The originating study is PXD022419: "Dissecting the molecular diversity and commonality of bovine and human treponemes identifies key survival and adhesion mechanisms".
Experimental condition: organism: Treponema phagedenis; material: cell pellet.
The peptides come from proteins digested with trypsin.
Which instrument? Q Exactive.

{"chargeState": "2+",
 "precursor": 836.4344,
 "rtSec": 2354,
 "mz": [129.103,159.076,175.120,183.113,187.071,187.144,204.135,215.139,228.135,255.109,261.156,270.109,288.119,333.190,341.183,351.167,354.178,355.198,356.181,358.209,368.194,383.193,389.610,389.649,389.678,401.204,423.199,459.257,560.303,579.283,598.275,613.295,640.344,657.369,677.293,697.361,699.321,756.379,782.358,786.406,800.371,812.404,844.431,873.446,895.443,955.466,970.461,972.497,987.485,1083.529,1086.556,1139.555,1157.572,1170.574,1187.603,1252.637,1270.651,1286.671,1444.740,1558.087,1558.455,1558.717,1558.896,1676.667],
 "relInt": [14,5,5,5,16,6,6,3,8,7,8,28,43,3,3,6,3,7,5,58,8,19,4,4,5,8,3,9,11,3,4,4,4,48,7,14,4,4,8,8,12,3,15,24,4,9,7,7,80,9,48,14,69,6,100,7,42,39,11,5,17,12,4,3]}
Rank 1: LNGTVTVNSEPNLGTR [near certain]
Calculated monoisotopic mass: 1670.8588 Da
Precursor mass error: -2.7 ppm
Matched intensity: 42%
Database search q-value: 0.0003
Order not fixed by the main ion series: L1-N2, G3-T4, P11-L13, G14-T15
Annotated peaks: 159.08 [internal-GT] | 175.12 [y1] | 228.14 [b2] | 333.19 [y3] | 368.19 [b4-18] | 640.34 [y6-17] | 657.37 [y6] | 786.41 [y7] | 873.45 [y8] | 970.46 [y9-17] | 987.49 [y9] | 1086.56 [y10] | 1170.57 [y11-17] | 1187.60 [y11] | 1286.67 [y12] | 1444.74 [y14]
Looks chimeric with: GETLLGQQFHTTPGGK (2+), giving 187.07 [b2] | 204.14 [y2] | 261.16 [y3] | 288.12 [b3] | 358.21 [y4] | 401.20 [b4] | 459.26 [y5] | 560.30 [y6] | 697.36 [y7] | 844.43 [y8] | 972.50 [y9] | 1157.57 [y11] | 1270.65 [y12]